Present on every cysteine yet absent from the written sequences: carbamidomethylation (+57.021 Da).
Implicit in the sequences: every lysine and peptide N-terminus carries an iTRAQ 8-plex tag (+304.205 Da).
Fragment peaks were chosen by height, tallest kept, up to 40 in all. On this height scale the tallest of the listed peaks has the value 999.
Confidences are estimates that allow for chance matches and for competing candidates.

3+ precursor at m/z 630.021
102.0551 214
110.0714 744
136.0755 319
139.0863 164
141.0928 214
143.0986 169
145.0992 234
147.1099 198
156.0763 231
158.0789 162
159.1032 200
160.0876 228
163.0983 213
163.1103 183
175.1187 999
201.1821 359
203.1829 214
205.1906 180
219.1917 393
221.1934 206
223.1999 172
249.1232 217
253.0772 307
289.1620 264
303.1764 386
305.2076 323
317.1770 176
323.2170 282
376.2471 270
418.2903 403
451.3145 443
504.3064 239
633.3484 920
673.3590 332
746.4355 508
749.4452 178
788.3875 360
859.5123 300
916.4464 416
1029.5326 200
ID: AQEILIQDQEIQR
Assignment confidence: confident
Other contenders: none
Matched intensity: 41%
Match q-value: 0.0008
Protein: Flotillin-1 (C7M84_011035, A0A3R7PLU5)
Protein positions: 288-300
Precursor neutral mass: 1887.041 Da
Order not fixed by the main ion series: Q9-I11
Peak labels: immonium E (102.0551) | y1 (175.1187) | y2 (303.1764) | b1 (376.2471) | b2 (504.3064) | b3 (633.3484) | y5 (673.3590) | b4 (746.4355) | y6 (788.3875) | b5 (859.5123) | y7 (916.4464) | y8 (1029.5326)

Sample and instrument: Taxon: Penaeus vannamei. Sample details: material: hepatopancreas; treatment: white spot syndrome virus infection; time: 12 h post infection. Digestion enzyme: trypsin. Acquisition instrument: Q Exactive HF.